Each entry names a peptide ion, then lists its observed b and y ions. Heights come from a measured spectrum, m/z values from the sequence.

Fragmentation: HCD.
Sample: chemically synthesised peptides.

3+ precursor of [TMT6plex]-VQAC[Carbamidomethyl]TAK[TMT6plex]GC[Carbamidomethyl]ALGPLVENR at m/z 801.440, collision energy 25
175.119 29 y1
289.162 94 y2
329.239 47 b1
418.204 6 y3
457.297 18 b2
528.334 12 b3
609.357 29 b7(2+)
637.868 12 b8(2+)
717.884 18 b9(2+)
727.410 18 y6
753.402 41 b10(2+)
771.935 18 y12(2+)
807.453 6 y13(2+)
809.944 65 b11(2+)
838.455 47 b12(2+)
860.450 6 b6
897.515 18 y8
937.993 12 y15(2+)
943.523 24 b14(2+)
968.552 12 y9
973.511 24 y16(2+)
993.057 24 b15(2+)
1037.540 47 y17(2+)
1057.579 100 b16(2+)
1114.600 24 b17(2+)

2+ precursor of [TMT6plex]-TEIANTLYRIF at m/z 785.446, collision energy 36
166.086 7 y1
279.170 7 y2
331.218 25 b1
435.271 9 y3
460.260 68 b2
573.345 49 b3
598.335 10 y4
644.382 42 b4
646.364 100 b9(2+)
702.906 21 b10(2+)
711.419 12 y5
758.425 57 b5
812.466 11 y6
859.472 69 b6
926.509 22 y7
972.556 52 b7
997.547 42 y8
1110.631 44 y9
1135.620 19 b8
1239.673 34 y10

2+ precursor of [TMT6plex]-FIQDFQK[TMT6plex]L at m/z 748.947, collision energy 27
377.239 43 b1
489.360 14 y2
490.323 29 b2
618.381 14 b3
683.400 86 b7(2+)
733.408 100 b4
764.487 100 y4
879.514 14 y5
1007.572 29 y6
1120.656 29 y7

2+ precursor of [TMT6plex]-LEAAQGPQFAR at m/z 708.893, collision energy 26
175.119 45 y1
246.156 6 y2
343.254 93 b1
472.297 100 b2
543.334 36 b3
614.371 53 b4
618.336 23 y5
675.357 64 y6
742.430 76 b5
799.451 42 b6
874.453 43 y8
945.490 86 y9
1024.562 32 b8
1074.533 97 y10
1171.631 18 b9
1242.668 45 b10